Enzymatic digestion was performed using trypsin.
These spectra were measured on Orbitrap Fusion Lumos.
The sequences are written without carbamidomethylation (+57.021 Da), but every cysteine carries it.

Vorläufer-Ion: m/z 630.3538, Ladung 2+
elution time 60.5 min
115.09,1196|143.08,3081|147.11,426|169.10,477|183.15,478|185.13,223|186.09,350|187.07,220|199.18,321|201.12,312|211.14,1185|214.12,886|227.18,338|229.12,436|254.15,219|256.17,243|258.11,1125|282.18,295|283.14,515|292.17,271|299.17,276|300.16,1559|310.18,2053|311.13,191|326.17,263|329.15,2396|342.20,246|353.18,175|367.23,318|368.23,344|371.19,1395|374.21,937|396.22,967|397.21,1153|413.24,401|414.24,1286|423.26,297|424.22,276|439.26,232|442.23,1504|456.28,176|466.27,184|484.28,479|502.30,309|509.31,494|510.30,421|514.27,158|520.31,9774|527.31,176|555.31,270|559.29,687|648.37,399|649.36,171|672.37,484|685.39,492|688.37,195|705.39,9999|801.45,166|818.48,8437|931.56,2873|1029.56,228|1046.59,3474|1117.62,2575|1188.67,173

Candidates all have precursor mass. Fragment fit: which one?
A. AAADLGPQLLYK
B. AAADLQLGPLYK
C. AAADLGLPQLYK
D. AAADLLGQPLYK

Which one? D, AAADLLGQPLYK.

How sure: secure, 99%
Peaks accounted for:
147.11 y1+
310.18 y2+
423.26 y3+
520.31 y4+
648.37 y5+
705.39 y6+
818.48 y7+
931.56 y8+
1046.59 y9+
1117.62 y10+
1188.67 y11+
143.08 b2+
214.12 b3+
329.15 b4+
442.23 b5+
555.31 b6+
292.17 y2-H2O+
502.30 y4-H2O+
688.37 y6-NH3+
801.45 y7-NH3+
1029.56 y9-NH3+
311.13 b4-H2O+
424.22 b5-H2O+
115.09 a2+
414.24 a5+
183.15 int PL-CO
186.09 int GQ
187.07 int AD
199.18 int LL-CO
201.12 int DL-CO
211.14 int PL
227.18 int LL
229.12 int DL
258.11 int AAD
283.14 int GQP
299.17 int LGQ
300.16 int ADL
342.20 int DLL
371.19 int AADL
374.21 int PLY
396.22 int LGQP
413.24 int ADLL